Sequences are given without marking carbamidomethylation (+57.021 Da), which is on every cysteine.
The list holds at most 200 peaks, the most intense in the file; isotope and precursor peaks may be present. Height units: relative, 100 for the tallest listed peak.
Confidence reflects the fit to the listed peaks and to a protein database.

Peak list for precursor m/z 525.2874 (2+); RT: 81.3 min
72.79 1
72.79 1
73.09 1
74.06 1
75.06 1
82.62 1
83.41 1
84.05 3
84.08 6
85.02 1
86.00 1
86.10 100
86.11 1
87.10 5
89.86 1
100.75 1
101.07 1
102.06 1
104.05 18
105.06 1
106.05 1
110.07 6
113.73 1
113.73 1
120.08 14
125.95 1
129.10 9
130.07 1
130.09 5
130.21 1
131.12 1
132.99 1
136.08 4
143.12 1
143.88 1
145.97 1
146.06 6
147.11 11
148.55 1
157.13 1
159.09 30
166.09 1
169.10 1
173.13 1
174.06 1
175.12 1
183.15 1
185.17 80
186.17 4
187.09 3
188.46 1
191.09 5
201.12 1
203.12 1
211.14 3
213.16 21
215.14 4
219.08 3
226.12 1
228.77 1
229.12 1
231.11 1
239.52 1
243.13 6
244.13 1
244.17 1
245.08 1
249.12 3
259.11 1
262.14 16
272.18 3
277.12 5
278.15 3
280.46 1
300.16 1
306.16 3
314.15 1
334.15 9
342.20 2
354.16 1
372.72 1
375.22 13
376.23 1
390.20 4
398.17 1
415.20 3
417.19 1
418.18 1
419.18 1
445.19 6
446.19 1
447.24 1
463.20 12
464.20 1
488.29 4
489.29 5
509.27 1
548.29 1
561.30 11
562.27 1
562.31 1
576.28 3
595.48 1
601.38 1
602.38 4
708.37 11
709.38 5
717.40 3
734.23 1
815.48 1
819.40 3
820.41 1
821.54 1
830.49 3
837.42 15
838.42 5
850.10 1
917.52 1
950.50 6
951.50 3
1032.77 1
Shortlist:
1. VLEFWIDK (very strong)
Modified residues: none | Chemical formula: C52H76N10O13 | Calculated monoisotopic mass: 1048.5593 Da | Precursor mass error: +0.9 ppm | Bond coverage: 7 of 7 | Stretches of unproven order: none
Assigned peaks: 86.10 is imm L/I, 185.17 is a2, 159.09 is imm W, 213.16 is b2, 262.14 is y2, 837.42 is y6, 120.08 is imm F, 375.22 is y3, 463.20 is int(EFW), 561.30 is y4, 147.11 is y1, 708.37 is y5, 334.15 is int(FW), 129.10 is y1-H2O, 243.13 is int(LE), 950.50 is y7, 84.08 is imm K-NH3, 445.19 is int(EFW-H2O), 277.12 is int(EF), 130.09 is y1-NH3, 838.42 is y6 M+1, 87.10 is imm L/I M+1, 709.38 is y5 M+1, 186.17 is a2 M+1, 215.14 is int(LE-CO), 390.20 is int(LEF), 819.40 is y6-H2O, 306.16 is int(FW-CO), 415.20 is int(WID), 249.12 is int(EF-CO), 951.50 is y7 M+1, 84.05 is imm E-H2O, 576.28 is int(LEFW), 342.20 is b3, 244.13 is y2-H2O, 562.31 is y4 M+1, 820.41 is y6-H2O M+1, 446.19 is int(EFW-H2O) M+1, 259.11 is int(EF-H2O), 102.06 is imm E, 201.12 is int(ID-CO), 229.12 is int(ID), 464.20 is int(EFW) M+1, 447.24 is int(FWI), 562.27 is int(FWID), 376.23 is y3 M+1

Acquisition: Digestion: trypsin. Note that the instrument was Q Exactive.